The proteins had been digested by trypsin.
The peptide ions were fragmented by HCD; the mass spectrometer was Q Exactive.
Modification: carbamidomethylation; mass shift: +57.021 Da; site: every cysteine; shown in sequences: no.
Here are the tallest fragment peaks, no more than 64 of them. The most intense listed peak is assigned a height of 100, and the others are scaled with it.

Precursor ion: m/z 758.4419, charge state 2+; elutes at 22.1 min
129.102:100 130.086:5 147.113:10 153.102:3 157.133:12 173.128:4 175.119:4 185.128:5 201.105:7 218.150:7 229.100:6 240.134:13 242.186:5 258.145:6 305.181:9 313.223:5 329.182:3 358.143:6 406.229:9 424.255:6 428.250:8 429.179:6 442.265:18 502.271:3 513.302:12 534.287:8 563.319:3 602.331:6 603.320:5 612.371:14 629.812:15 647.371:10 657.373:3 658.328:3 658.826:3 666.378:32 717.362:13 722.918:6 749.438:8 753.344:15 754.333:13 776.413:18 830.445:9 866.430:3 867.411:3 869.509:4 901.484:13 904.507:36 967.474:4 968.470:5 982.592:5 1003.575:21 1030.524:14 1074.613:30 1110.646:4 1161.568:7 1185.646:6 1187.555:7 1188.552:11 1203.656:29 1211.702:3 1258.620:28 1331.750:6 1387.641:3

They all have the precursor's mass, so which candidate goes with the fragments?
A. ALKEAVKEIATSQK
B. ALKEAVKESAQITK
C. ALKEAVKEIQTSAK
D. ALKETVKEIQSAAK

Answer: C
The matched b and y ions number 19 for A, 17 for B, 24 for C and 11 for D.

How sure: 99%
Assigned peaks:
| m/z | ion |
|---|---|
| 147.113 | y1 |
| 218.150 | y2 |
| 305.181 | y3 |
| 406.229 | y4 |
| 534.287 | y5 |
| 647.371 | y6 |
| 776.413 | y7 |
| 904.507 | y8 |
| 1003.575 | y9 |
| 1074.613 | y10 |
| 1203.656 | y11 |
| 602.331 | y11++ |
| 1331.750 | y12 |
| 666.378 | y12++ |
| 722.918 | y13++ |
| 185.128 | b2 |
| 313.223 | b3 |
| 442.265 | b4 |
| 513.302 | b5 |
| 612.371 | b6 |
| 869.509 | b8 |
| 982.592 | b9 |
| 1110.646 | b10 |
| 1211.702 | b11 |
| 129.102 | y1-H2O |
| 130.086 | y1-NH3 |
| 1185.646 | y11-H2O |
| 657.373 | y12-H2O++ |
| 424.255 | b4-H2O |
| 157.133 | a2 |
| 749.438 | p-H2O++ |
| 240.134 | int(KE-H2O) |
| 242.186 | int(LK) |
| 258.145 | int(KE) |
| 329.182 | int(KEA) |
| 428.250 | int(KEAV) |